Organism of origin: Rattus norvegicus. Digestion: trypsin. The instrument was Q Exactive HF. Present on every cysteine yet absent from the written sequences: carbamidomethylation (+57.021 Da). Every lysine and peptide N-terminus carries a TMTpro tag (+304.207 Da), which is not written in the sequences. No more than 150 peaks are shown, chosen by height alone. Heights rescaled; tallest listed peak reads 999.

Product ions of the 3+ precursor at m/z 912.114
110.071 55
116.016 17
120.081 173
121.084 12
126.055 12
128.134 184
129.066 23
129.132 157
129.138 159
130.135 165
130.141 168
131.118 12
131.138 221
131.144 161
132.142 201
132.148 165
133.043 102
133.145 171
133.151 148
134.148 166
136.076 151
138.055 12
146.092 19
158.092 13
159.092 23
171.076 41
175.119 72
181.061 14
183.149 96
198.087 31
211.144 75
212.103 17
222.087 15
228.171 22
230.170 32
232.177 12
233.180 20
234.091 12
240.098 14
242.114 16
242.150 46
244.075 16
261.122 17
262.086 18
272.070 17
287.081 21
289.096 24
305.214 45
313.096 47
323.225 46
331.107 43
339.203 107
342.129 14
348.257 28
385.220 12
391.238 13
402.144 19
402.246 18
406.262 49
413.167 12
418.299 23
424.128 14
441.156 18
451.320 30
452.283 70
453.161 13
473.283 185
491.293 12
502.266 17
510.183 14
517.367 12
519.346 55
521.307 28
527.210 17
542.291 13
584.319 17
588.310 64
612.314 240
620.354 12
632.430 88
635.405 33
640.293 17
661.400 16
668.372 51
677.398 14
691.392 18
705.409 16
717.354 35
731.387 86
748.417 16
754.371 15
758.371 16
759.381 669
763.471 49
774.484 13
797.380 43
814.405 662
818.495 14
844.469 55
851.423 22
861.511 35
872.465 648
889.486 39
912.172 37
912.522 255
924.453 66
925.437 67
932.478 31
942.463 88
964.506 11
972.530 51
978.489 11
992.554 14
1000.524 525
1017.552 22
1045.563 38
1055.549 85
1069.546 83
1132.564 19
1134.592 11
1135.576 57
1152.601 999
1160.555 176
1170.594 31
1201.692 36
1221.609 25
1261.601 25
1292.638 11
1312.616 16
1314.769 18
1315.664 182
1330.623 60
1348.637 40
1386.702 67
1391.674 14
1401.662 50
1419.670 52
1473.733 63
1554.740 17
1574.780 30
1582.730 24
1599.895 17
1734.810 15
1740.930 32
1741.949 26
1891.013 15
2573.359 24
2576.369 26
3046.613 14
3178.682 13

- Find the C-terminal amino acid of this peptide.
  Arginine, written R.

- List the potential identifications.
  FCFLQCTSAYPLQPEDANLR
Certainty: secure
Could also be: none found

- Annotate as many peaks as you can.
  1152.601 is y(10) | 759.381 is b(3) | 814.405 is y(7) | 872.465 is b(4) | 1000.524 is b(5) | 612.314 is b(2) | 131.138 is reporter ion | 132.142 is reporter ion | 473.283 is y(4) | 128.134 is reporter ion | 1315.664 is y(11) | 1160.555 is b(6) | 120.081 is immonium F | 133.145 is reporter ion | 130.141 is reporter ion | 134.148 is reporter ion | 130.135 is reporter ion | 132.148 is reporter ion | 131.144 is reporter ion | 129.138 is reporter ion | 129.132 is reporter ion | 136.076 is immonium Y | 133.151 is reporter ion | 339.203 is internal PLQ | 133.043 is immonium C(cam) | 183.149 is internal PL-28 | 942.463 is y(8) | 731.387 is a(3) | 1055.549 is y(9) | 211.144 is internal PL | 175.119 is y(1) | 452.283 is b(1) | 925.437 is y(8)-17 | 1386.702 is y(12) | 924.453 is y(8)-18 | 588.310 is y(5) | 1473.733 is y(13) | 1330.623 is b(8)-18 | 1135.576 is y(10)-17 | 844.469 is a(4) | 1419.670 is b(9) | 972.530 is a(5) | 1401.662 is b(9)-18 | 242.150 is internal LQ | 305.214 is whole tag | 797.380 is y(7)-17 | 1348.637 is b(8) | 717.354 is y(6) | 1574.780 is y(14) | 1261.601 is b(7) | 289.096 is internal QC | 1582.730 is b(10) | 1132.564 is a(6) | 402.246 is y(3) | 262.086 is internal CT | 261.122 is internal YP | 640.293 is internal PEDANL | 502.266 is internal YPLQ | 527.210 is internal PEDAN | 1554.740 is a(10) | 584.319 is a(2) | 244.075 is internal CT-18 | 1734.810 is y(15) | 342.129 is internal PED | 1391.674 is a(9) | 158.092 is y(1)-17 | 121.084 is immonium F iso1 | 385.220 is y(3)-17 | 234.091 is internal CT-28 | 413.167 is internal PEDA | 1134.592 is y(10)-18

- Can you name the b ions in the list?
  b1, b2, b3, b4, b5, b6, b7, b8, b9 and b10.

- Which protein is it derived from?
  N-acetylneuraminate-9-phosphate synthase (Nans, A0A8I6GKW3), residues 179 to 198; it is shared, with other genes numbering 1.

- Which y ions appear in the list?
  y1, y3, y4, y5, y6, y7, y8, y9, y10, y11, y12, y13, y14 and y15.